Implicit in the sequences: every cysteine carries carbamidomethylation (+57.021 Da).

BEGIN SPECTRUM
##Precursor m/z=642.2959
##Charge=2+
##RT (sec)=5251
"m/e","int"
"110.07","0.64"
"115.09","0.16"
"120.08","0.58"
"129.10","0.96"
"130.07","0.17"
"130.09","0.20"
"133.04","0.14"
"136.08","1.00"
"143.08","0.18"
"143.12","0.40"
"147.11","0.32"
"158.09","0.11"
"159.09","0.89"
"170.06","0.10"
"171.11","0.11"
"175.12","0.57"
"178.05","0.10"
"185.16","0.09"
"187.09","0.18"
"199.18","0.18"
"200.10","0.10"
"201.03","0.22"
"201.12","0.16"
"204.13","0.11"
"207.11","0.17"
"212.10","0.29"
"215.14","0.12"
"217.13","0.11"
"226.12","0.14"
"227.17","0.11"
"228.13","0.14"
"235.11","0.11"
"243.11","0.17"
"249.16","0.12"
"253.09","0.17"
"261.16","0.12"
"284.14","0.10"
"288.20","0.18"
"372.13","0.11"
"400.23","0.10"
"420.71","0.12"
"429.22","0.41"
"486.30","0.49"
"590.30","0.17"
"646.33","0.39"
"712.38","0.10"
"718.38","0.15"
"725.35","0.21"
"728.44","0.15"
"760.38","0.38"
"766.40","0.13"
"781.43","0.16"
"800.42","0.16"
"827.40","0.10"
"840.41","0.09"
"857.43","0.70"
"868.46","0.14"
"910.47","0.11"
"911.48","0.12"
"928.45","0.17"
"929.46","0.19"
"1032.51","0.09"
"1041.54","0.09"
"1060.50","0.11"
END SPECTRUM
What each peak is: 133.04 is Imm-C(cam) | 158.09 is y1-NH3 | 159.09 is Imm-W | 175.12 is y1 | 288.20 is y2 | 372.13 is internal-PNC | 420.71 is y7-NH3 2+ | 429.22 is y7 2+ | 486.30 is y4 | 646.33 is y5 | 760.38 is y6 | 840.41 is y7-NH3 | 857.43 is y7
Assignment: [Gln->pyro-Glu]-QEWPNCPTIR, probability 99%
Chemical formula: C56H82N16O17S; Cleavages seen: 6 of 9; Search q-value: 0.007; Measured neutral mass: 1282.577 Da

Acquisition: The sample material stems from Tenebrio molitor. The study profiles the proteomes of adult yellow mealworm gonads to follow reproductive ageing. Ovaries and testes were taken from one eclosion cohort at 1, 20 and 50 days after eclosion: newly emerged adults, peak oviposition and post-peak. Digestion protease: trypsin. Instrument = Q Exactive HF; fragmentation = HCD.